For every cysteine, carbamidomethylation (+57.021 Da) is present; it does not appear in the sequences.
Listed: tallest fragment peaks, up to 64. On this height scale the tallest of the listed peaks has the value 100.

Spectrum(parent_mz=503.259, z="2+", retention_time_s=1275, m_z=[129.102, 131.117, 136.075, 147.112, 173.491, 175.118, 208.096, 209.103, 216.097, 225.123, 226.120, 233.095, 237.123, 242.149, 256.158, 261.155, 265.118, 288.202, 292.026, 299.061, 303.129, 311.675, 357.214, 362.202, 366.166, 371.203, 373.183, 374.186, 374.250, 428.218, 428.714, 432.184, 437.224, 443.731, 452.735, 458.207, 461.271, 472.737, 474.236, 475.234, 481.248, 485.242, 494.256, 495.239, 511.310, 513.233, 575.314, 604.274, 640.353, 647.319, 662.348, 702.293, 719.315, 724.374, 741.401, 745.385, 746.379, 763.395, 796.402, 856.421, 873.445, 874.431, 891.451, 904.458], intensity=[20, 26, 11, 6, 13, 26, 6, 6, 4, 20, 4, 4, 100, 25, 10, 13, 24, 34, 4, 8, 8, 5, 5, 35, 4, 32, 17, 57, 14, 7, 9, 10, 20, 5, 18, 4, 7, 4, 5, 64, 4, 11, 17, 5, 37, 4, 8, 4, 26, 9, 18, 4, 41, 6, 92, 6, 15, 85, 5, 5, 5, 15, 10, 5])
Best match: TYTEHAKR (99%)
Formula: C43H68N14O14
Matched intensity: 42%
Backbone bonds with an ion: 6 of 7
Measured neutral mass: 1004.503 Da
Ions assigned: 175.118 -> y1, 374.250 -> y3, 511.310 -> y4, 256.158 -> y4^2, 640.353 -> y5, 741.401 -> y6, 371.203 -> y6^2, 904.458 -> y7, 452.735 -> y7^2, 265.118 -> b2, 366.166 -> b3, 311.675 -> y5-H2O^2, 724.374 -> y6-NH3, 362.202 -> y6-H2O^2, 443.731 -> y7-H2O^2, 237.123 -> a2, 494.256 -> precursor-H2O^2, 209.103 -> int HA, 136.075 -> immonium Y

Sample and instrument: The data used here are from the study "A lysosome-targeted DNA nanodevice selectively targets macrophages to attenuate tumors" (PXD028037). In terms of species, the sample is from Mus musculus. Enzyme used for proteolysis: trypsin. Fragmentation by HCD; spectra measured on Orbitrap Fusion Lumos.